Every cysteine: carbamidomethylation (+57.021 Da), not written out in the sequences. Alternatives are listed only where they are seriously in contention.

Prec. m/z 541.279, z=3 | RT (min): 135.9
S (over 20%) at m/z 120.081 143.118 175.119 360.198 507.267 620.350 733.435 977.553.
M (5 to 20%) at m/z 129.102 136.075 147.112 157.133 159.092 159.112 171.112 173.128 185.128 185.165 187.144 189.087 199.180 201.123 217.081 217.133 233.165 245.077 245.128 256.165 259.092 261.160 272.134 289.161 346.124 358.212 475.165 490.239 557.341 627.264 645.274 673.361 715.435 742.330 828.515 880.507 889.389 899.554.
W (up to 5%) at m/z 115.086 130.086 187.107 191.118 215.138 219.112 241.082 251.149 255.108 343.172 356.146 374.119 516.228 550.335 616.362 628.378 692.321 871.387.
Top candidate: AVTDEEPFLIFANR
ID confidence: 99%
Modified residues: none
Molecular formula: C74H112N18O23
Share of listed intensity explained: 77%
Backbone bonds with an ion: 10 of 13
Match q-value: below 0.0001
Protein's organism: Mus musculus
Neutral mass: 1620.815 Da
Residues whose order the peaks leave open: A1-V2, T3-E5
Identified fragments:
175.12 → y1 +R
289.16 → y2 +N
360.20 → y3 +A
507.27 → y4 +F
620.35 → y5 +I
733.44 → y6 +L
880.51 → y7 +F
977.55 → y8 +P
171.11 → b2 +AV
516.23 → b5 +TDE
645.27 → b6 +E
742.33 → b7 +P
889.39 → b8 +F
272.13 → y2-NH3
343.17 → y3-NH3
490.24 → y4-NH3
627.26 → b6-H2O
871.39 → b8-H2O
143.12 → a2
173.13 → internal VT-CO
189.09 → internal TD-CO
191.12 → internal FA-CO
201.12 → internal VT
217.08 → internal TD
217.13 → internal PF-CO
219.11 → internal FA
233.17 → internal FL-CO
241.08 → internal EE-H2O
245.08 → internal DE
245.13 → internal PF
259.09 → internal EE
261.16 → internal FL
346.12 → internal TDE
356.15 → internal EEP
358.21 → internal PFL
374.12 → internal DEE
475.17 → internal TDEE
120.08 → F immonium

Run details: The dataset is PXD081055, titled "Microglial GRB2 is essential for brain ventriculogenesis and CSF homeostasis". The biological material was derived from Mus musculus. The sample: material: whole brain; genotype: wild type (Grb2 fl/fl control). The protein sample was treated with trypsin for digestion. Fragmentation: HCD; instrument: Q Exactive Plus.